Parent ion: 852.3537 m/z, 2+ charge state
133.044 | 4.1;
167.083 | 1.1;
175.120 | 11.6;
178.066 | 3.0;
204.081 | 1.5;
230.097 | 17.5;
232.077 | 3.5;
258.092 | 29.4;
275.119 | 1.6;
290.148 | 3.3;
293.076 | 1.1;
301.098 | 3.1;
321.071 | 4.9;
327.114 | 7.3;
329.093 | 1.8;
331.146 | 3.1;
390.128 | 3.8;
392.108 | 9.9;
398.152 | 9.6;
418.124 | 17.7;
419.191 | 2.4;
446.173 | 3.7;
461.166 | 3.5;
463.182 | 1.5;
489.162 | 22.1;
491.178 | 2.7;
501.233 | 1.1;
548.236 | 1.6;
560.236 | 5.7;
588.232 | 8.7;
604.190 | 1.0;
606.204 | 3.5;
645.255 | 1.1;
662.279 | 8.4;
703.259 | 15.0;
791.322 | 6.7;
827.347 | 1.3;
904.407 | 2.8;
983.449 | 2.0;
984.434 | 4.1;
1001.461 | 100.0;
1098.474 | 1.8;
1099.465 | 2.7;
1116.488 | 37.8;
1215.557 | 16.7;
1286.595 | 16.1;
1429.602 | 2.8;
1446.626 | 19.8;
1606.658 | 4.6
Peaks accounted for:
- 175.120: y1 +R
- 290.148: y2 +D
- 419.191: y3 +E
- 548.236: y4 +E
- 662.279: y5 +N
- 791.322: y6 +E
- 904.407: y7 +I
- 1001.461: y8 +P
- 501.233: y8++
- 1116.488: y9 +D
- 1215.557: y10 +V
- 1286.595: y11 +A
- 1446.626: y12 +C[Carbamidomethyl]
- 1606.658: y13 +C[Carbamidomethyl]
- 258.092: b2 +PC[Carbamidomethyl]
- 418.124: b3 +C[Carbamidomethyl]
- 489.162: b4 +A
- 588.232: b5 +V
- 703.259: b6 +D
- 645.255: y5-NH3
- 983.449: y8-H2O
- 984.434: y8-NH3
- 1098.474: y9-H2O
- 1099.465: y9-NH3
- 1429.602: y12-NH3
- 230.097: a2
- 390.128: a3
- 461.166: a4
- 560.236: a5
- 204.081: internal-C[Carbamidomethyl]A-CO
- 232.077: internal-C[Carbamidomethyl]A
- 293.076: internal-C[Carbamidomethyl]C[Carbamidomethyl]-CO
- 321.071: internal-C[Carbamidomethyl]C[Carbamidomethyl]
- 331.146: internal-C[Carbamidomethyl]AV
- 392.108: internal-C[Carbamidomethyl]C[Carbamidomethyl]A
- 446.173: internal-C[Carbamidomethyl]AVD
- 491.178: internal-C[Carbamidomethyl]C[Carbamidomethyl]AV
- 133.044: imm. C(cam)
Candidate: PC[Carbamidomethyl]C[Carbamidomethyl]AVDPIENEEDR
Assignment confidence: high, 99%
Modifications: carbamidomethylation on C2 and carbamidomethylation on C3 | Formula: C67H106N20O28S2 | Calculated mass: 1702.6927 Da | Share of listed intensity explained: 92%

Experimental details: Cleaved with trypsin. The instrument was Orbitrap Exploris 480, and the fragmentation method was HCD.